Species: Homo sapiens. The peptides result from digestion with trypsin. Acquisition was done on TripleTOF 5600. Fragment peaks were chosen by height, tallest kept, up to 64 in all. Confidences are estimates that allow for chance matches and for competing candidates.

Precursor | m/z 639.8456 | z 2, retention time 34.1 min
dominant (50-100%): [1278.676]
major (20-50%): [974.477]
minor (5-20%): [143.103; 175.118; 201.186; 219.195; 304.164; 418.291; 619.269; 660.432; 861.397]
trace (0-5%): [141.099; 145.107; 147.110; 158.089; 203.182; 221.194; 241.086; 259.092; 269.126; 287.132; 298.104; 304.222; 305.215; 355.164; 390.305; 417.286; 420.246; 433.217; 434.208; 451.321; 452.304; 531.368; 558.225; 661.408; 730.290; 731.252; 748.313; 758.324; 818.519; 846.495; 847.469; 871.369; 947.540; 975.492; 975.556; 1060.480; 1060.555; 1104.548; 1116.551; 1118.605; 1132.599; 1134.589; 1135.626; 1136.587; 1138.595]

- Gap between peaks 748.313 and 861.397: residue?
  It works out to 113.084, which fits leucine or isoleucine (L/I) (residue mass 113.084).

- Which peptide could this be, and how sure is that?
  (+304.21)-LLEGEEER
Conf.: 99%

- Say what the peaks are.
  y2+ at 304.164, b1+ at 418.291, y5+ at 619.269, y7+ at 861.397, y1+ at 175.118, b3+ at 660.432, cleaved tag at 305.215, y6+ at 748.313, y2-NH3+ at 287.132, a1+ at 390.305, b5+ at 846.495, y6-H2O+ at 730.290